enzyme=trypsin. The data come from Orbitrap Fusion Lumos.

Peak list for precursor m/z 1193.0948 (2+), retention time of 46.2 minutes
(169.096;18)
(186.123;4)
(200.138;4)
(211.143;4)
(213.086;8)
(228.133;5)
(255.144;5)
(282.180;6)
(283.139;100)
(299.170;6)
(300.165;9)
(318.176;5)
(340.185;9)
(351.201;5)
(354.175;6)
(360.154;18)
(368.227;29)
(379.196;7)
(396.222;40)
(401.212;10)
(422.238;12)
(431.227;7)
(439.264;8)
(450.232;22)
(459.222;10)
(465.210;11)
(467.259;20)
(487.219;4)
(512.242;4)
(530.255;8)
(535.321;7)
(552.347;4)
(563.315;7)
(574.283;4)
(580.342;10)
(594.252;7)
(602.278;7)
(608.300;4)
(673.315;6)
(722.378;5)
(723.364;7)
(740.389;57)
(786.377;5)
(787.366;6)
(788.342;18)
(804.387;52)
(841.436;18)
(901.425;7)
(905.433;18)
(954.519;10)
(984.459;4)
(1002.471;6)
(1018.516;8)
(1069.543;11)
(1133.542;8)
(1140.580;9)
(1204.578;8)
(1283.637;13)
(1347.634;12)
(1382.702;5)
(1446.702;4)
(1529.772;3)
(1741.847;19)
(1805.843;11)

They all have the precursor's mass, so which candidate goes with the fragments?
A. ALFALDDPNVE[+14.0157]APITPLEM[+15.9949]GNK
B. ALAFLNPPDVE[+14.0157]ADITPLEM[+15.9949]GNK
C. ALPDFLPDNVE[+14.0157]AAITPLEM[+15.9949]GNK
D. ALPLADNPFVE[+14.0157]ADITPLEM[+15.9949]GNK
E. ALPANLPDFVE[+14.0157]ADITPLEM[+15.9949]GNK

E (ALPANLPDFVE[+14.0157]ADITPLEM[+15.9949]GNK). Number of matched b and y ions: 6 for A, 10 for B, 7 for C, 11 for D and 14 for E.

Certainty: very likely
Labelled peaks:
318.176 y3
465.210 y4
594.252 y5
804.387 y7
905.433 y8
1018.516 y9
1133.542 y10
1204.578 y11
1347.634 y12
1446.702 y13
1805.843 y16
282.180 b3
467.259 b5
580.342 b6
300.165 y3-18
401.212 y4-64
530.255 y5-64
740.389 y7-64
786.377 y7-18
787.366 y7-17
841.436 y8-64
954.519 y9-64
1069.543 y10-64
1140.580 y11-64
1283.637 y12-64
1382.702 y13-64
1529.772 y14-64
1741.847 y16-64
450.232 b5-17
563.315 b6-17
439.264 a5
552.347 a6
283.139 int PAN
299.170 int ANL
340.185 int PLE
360.154 int PDF
396.222 int LPAN
459.222 int PDFV
487.219 int PLEM[+15.9949]
602.278 int PDFVE[+14.0157]
608.300 int PANLPD
673.315 int PDFVE[+14.0157]A